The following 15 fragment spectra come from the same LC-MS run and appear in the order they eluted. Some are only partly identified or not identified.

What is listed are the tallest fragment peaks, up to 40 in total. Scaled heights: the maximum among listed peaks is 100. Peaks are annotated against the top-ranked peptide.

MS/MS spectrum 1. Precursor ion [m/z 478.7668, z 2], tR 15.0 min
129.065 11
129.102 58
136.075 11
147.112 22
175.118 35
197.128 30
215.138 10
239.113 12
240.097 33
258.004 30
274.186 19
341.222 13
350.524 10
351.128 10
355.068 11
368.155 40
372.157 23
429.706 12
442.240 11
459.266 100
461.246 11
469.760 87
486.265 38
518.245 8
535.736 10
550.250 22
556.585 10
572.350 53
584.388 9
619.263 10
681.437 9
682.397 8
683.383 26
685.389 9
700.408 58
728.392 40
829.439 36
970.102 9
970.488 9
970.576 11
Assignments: y1 175.118, b2-H2O 239.113, b2-NH3 240.097, y2 274.186, b3-NH3 368.155, y4-NH3 442.240, y4 459.266, precursor-H2O^2+ 469.760, y5 572.350, y6-NH3 683.383, y6 700.408
Proposed sequence: QQQIGQVR
Match probability: 98%
Lower-ranked matches: nothing close

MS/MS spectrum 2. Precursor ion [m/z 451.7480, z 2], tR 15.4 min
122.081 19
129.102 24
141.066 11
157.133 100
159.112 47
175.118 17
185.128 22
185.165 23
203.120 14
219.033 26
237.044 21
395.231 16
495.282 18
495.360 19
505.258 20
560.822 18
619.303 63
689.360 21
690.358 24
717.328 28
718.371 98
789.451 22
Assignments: y1-H2O 129.102, a2 157.133, b2 185.128, y5 505.258, y6 619.303, y7 718.371
Proposed sequence: AIVNAEASK
Match probability: 55%
Lower-ranked matches: nothing close

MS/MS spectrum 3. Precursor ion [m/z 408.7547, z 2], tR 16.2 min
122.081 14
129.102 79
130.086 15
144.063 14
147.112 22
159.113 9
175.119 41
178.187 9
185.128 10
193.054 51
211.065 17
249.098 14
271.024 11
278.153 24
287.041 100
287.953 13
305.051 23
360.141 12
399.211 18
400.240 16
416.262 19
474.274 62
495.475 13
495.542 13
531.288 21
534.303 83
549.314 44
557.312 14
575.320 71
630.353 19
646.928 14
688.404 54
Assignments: y1-H2O 129.102, y1-NH3 130.086, y1 147.112, y2 278.153, precursor-NH3^2+ 400.240, y4 474.274, y5-H2O 557.312, y5 575.320, y6 688.404
Proposed sequence: KITPVMK
Match probability: 95%
Lower-ranked matches: nothing close

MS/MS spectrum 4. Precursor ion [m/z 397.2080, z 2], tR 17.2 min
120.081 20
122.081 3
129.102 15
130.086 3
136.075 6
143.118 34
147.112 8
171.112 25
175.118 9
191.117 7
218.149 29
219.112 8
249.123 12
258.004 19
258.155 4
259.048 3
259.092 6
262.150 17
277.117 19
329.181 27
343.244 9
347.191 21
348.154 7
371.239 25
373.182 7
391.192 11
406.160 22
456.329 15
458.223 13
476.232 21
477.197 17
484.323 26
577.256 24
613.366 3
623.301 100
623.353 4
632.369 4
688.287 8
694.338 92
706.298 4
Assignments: Imm-F 120.081, y1-H2O 129.102, y1-NH3 130.086, a2 143.118, y1 147.112, b2 171.112, int AF-CO 191.117, y2 218.149, int AF 219.112, int FE-CO 249.123, int EE 259.092, int FE 277.117, y3-H2O 329.181, y3 347.191, int AFE 348.154, int FEE 406.160, y4-H2O 458.223, y4 476.232, int AFEE 477.197, y5 623.301, y6 694.338
Proposed sequence: VAFEEAK
Match probability: 98%
Lower-ranked matches: nothing close

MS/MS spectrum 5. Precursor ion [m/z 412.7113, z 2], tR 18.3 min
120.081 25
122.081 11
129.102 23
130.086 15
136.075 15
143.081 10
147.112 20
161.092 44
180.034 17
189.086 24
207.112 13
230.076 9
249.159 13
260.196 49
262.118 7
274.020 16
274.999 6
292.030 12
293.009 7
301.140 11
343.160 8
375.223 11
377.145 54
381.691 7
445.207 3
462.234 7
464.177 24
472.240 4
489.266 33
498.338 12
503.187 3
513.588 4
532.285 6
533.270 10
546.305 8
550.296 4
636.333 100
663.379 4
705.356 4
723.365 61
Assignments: Imm-F 120.081, y1-H2O 129.102, y1-NH3 130.086, y1 147.112, a2 161.092, b2 189.086, int ND 230.076, y2 260.196, int FN 262.118, int NDI 343.160, y3 375.223, int FND 377.145, int SFND 464.177, y4-NH3 472.240, y4 489.266, y5 636.333, y6-H2O 705.356, y6 723.365
Proposed sequence: TSFNDIK
Match probability: 98%
Lower-ranked matches: nothing close

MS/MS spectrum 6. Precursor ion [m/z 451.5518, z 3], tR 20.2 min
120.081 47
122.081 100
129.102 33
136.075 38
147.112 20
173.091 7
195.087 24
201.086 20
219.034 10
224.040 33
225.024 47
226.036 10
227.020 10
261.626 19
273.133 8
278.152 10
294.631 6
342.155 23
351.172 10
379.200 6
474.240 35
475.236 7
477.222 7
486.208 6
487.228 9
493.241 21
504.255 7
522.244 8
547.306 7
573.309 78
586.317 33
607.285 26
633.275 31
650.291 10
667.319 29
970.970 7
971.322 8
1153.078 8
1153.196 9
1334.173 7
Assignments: Imm-F 120.081, y1-H2O 129.102, Imm-Y 136.075, y1 147.112, y2 278.152, b3 342.155, y3 379.200, y4-H2O 475.236, int GHYQ 486.208, y4 493.241, y5 607.285, b5 633.275
Proposed sequence: FGHYQLNNTMK
Match probability: 99%
Lower-ranked matches: nothing close

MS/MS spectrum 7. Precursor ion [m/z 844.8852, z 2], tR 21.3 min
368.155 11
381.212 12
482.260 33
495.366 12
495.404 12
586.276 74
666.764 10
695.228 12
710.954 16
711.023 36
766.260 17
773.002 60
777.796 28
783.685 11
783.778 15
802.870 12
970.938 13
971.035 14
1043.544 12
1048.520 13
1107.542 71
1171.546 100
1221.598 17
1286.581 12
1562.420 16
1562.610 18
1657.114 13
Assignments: y3 381.212, y4 482.260, y10^2+ 586.276, y10 1171.546, y11-CH4SO 1221.598
Proposed sequence: STSQNPM(ox)NM(ox)ALTSFK
Match probability: 60%
Lower-ranked matches: nothing close

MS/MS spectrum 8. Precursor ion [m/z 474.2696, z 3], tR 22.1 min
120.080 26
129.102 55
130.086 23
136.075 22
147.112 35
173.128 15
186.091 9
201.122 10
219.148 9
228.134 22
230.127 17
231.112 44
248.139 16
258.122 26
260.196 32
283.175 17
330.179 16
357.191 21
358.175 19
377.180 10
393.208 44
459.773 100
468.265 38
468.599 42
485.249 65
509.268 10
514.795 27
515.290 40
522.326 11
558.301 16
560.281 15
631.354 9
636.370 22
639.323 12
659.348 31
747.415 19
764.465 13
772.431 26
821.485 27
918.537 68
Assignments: Imm-F 120.080, y1-H2O 129.102, y1-NH3 130.086, Imm-Y 136.075, y1 147.112, int VQ 228.134, a2 248.139, b2-H2O 258.122, y2 260.196, int PGK 283.175, b3-H2O 357.191, b3-NH3 358.175, int NYV 377.180, y8^2+ 459.773, precursor-H2O^3+ 468.265, precursor-H2O^3+ M+1 468.599, b4-H2O 485.249, y9-NH3^2+ 515.290, y4 522.326, int PGKNY 560.281, y5 636.370, b6-H2O 639.323, int PGKNYV 659.348, y6 764.465, y7 821.485, y8 918.537
Proposed sequence: QFVQPGKNYVLK
Match probability: 99%
Lower-ranked matches: nothing close

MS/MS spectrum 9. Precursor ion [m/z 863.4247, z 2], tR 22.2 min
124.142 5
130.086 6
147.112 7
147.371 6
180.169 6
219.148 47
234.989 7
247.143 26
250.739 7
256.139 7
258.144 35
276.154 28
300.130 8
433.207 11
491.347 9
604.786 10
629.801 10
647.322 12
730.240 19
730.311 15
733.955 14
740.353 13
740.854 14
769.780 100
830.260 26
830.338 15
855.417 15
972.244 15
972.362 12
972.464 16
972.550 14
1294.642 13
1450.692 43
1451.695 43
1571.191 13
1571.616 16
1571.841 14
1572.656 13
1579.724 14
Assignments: y1-NH3 130.086, y1 147.112, a2 219.148, b2 247.143, y2-H2O 258.144, y2 276.154, b4 433.207, b10^2+ 604.786, y10^2+ 647.322, y12^2+ 740.353, y12^2+ M+1 740.854, b12 1450.692, b12 M+1 1451.695, b13 1579.724
Proposed sequence: FVADYVRENNLEEK
Match probability: 85%
Lower-ranked matches: nothing close

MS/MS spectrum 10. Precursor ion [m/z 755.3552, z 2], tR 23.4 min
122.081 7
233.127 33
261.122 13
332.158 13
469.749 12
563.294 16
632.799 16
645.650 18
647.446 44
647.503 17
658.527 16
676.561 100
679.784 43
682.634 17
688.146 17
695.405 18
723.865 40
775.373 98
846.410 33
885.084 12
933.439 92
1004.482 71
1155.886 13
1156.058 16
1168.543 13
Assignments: int PY-CO 233.127, int PY 261.122, int PYA 332.158, y5 563.294, y12^2+ 632.799, y7 775.373, y8 846.410, y9 933.439, y10 1004.482
Proposed sequence: SGTPYASAPDMSGLR
Match probability: 90%
Lower-ranked matches: nothing close

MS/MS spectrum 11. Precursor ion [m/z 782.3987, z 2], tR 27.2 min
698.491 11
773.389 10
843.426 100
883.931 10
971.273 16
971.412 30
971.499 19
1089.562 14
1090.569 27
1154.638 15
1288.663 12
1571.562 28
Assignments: precursor-H2O^2+ 773.389, y8 843.426, y10 1089.562, y12 1288.663
Proposed sequence: QFAQFVPNDVGSVR
Match probability: 60%
Lower-ranked matches: nothing close

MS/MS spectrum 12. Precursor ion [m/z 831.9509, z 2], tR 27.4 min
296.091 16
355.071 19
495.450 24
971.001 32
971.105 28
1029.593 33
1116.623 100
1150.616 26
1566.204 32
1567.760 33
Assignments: y9 1029.593, y10 1116.623
Proposed sequence: ATSSSISAIQTNLLEK
Match probability: 60%
Lower-ranked matches: nothing close

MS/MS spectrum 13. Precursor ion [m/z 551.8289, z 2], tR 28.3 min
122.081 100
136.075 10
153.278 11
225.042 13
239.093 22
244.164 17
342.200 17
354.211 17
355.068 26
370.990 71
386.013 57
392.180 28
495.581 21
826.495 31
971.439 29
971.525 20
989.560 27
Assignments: Imm-Y 136.075, y2 244.164, int DLI 342.200, y3-H2O 354.211, b3 392.180, y7 826.495, y8 989.560
Proposed sequence: IYDLIIQPK
Match probability: 90%
Lower-ranked matches: nothing close

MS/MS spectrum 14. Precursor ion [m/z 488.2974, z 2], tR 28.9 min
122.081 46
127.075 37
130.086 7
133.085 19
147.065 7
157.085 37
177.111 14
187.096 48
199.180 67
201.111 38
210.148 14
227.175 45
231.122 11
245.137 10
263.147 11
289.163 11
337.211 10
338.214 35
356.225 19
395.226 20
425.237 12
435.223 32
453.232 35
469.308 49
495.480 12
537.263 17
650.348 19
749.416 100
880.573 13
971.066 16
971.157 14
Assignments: y1-NH3 130.086, a2 199.180, b2 227.175, y4 537.263, y5 650.348, y6 749.416
Proposed sequence: IIVLDQFK
Match probability: 70%
Lower-ranked matches: nothing close

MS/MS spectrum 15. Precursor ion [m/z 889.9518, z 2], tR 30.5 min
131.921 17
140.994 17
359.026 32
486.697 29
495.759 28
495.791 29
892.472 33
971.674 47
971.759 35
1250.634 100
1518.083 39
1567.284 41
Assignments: y8 892.472, y11 1250.634
Proposed sequence: EASIQPFNPILYGSDK
Match probability: 60%
Lower-ranked matches: nothing close

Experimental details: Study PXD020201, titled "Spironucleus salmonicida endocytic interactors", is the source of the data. The sample material stems from Spironucleus salmonicida. Native anti-HA co-immunoprecipitation from wild-type and HA-CHC transgenic S. salmonicida trophozoites without cross-linking; SDS-PAGE, Instant blue staining, in-gel trypsin digestion; label-free LC-MS/MS on Orbitrap Fusion Lumos; Scaffold spectral-count filtering. Experimental condition: extract: native anti-HA co-immunoprecipitation eluate. Cleaved with trypsin. These spectra were measured on Orbitrap Fusion Lumos.